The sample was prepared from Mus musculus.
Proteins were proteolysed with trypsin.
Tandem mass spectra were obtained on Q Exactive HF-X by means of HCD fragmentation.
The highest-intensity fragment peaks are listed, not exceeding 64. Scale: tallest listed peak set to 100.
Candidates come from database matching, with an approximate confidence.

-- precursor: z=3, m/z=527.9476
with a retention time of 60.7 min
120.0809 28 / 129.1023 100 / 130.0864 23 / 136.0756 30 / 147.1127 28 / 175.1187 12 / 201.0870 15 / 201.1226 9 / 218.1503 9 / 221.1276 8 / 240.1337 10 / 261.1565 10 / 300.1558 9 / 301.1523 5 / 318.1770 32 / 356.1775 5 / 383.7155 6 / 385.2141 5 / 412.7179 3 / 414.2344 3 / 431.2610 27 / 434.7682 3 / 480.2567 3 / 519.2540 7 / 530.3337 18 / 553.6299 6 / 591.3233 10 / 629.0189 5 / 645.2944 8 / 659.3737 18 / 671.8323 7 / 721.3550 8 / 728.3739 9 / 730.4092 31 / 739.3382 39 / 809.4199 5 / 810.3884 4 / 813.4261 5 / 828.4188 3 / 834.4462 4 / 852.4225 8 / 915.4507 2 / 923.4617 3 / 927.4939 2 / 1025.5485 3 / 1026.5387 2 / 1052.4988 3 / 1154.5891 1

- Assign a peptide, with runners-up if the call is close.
  1. YGKDFGAIAEVIGNK | very strong

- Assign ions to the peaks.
  - 147.1127: y1 +K
- 261.1565: y2 +N
- 318.1770: y3 +G
- 431.2610: y4 +I
- 530.3337: y5 +V
- 659.3737: y6 +E
- 730.4092: y7 +A
- 739.3382: b7
- 852.4225: b8 +I
- 923.4617: b9 +A
- 1052.4988: b10 +E
- 129.1023: y1-H2O
- 130.0864: y1-NH3
- 301.1523: y3-NH3
- 414.2344: y4-NH3
- 201.0870: int(AE)
- 300.1558: int(AEV)
- 120.0809: imm F
- 136.0756: imm Y

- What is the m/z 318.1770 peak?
  The signal at m/z 318.1770 is annotated y3: the last 3 residues (GNK), charge 1+.

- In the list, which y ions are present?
  y1, y2, y3, y4, y5, y6 and y7.